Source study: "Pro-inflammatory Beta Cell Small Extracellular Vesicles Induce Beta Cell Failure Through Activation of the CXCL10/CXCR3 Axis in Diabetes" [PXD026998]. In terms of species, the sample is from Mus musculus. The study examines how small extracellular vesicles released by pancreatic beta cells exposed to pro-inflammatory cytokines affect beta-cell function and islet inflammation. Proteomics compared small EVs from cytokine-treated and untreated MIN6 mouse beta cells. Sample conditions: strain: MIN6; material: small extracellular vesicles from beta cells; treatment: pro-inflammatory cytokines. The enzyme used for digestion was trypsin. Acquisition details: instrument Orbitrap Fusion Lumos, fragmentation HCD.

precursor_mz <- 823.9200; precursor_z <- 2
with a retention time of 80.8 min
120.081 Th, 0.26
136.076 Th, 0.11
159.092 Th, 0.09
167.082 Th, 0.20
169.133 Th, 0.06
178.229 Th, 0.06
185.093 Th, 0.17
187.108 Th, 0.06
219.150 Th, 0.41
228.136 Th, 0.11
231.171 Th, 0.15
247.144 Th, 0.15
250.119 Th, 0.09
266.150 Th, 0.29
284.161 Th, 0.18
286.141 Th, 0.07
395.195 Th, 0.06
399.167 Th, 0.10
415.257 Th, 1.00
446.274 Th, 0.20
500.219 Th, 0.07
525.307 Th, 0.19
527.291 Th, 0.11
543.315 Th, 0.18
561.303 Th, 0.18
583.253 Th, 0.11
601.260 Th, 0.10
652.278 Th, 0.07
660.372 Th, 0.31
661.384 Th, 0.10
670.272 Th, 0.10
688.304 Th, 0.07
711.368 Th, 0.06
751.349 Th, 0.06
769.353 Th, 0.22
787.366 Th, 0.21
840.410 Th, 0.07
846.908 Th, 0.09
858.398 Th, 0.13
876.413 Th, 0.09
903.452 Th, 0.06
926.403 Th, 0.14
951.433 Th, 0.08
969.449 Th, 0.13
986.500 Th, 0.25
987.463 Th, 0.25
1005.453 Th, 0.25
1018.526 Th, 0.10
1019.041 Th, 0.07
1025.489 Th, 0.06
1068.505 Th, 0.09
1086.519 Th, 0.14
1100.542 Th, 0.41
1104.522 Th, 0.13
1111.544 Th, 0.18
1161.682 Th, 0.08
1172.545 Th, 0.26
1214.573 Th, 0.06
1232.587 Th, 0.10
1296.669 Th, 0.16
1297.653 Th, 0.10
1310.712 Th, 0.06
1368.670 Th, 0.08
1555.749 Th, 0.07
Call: ETWTTSVAEVQPSVL, probability 0.90
Molecular formula: C73H115N17O26
Theoretical neutral mass: 1645.8199 Da
Mass error: +3.4 ppm
Explained intensity: 37%
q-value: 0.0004
From protein: Prothrombin (F2, P00735)
Residues: 512-526
Stretches of unproven order: E1-A8, P12-S13, V14-L15
Peaks accounted for:
- 231.17: y_2 +VL
- 415.26: y_4 +PS
- 543.32: y_5 +Q
- 876.41: b_8
- 1005.45: b_9 +E
- 1104.52: b_10 +V
- 1232.59: b_11 +Q
- 525.31: y_5-H2O
- 399.17: b_3-H2O
- 500.22: b_4-H2O
- 601.26: b_5-H2O
- 688.30: b_6-H2O
- 787.37: b_7-H2O
- 858.40: b_8-H2O
- 1086.52: b_10-H2O
- 1214.57: b_11-H2O
- 266.15: internal PSV-H2O
- 284.16: internal PSV
- 159.09: Imm-W